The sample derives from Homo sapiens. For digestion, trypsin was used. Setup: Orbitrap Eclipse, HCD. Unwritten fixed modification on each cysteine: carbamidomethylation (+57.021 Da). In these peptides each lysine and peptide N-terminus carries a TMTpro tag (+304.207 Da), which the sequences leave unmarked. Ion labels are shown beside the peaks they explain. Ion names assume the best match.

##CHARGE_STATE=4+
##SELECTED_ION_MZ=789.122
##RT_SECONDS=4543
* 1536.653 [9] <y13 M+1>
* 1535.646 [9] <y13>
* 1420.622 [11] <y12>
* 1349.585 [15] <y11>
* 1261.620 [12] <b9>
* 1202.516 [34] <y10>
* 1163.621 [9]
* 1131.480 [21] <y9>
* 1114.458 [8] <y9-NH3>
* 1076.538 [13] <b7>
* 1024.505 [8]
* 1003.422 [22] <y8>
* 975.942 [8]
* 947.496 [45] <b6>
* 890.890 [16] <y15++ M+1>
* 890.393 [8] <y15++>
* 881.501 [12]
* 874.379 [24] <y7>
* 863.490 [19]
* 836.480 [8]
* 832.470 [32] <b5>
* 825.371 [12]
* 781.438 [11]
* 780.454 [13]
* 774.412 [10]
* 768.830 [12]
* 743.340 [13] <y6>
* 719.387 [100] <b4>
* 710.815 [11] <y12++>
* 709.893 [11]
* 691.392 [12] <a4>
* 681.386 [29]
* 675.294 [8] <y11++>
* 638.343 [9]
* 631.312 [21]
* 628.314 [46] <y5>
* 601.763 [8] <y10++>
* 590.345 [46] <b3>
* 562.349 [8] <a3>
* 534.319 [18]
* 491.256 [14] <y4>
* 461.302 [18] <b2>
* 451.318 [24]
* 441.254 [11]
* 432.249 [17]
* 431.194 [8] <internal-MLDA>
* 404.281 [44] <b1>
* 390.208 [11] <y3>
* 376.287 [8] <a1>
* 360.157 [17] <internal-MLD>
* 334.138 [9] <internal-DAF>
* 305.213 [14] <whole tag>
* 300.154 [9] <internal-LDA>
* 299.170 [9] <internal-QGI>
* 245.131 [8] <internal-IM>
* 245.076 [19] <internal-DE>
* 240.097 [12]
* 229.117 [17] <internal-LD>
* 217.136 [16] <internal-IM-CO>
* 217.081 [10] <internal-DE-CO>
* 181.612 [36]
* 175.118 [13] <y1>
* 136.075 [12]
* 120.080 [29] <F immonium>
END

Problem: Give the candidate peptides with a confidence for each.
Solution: VGEELDEQGIMLDAFAQEMDHTQSR
How sure: 99%
Other possibilities: none found

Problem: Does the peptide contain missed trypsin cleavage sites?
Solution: Missed cleavages: none.

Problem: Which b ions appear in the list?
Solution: b1, b2, b3, b4, b5, b6, b7 and b9.

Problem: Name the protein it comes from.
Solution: Syntaxin-10 (STX10, O60499), residues 184 to 208.

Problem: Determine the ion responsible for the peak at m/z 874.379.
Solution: You are looking at y7 at m/z 874.379, which corresponds to the last 7 residues (MDHTQSR), charge 1+.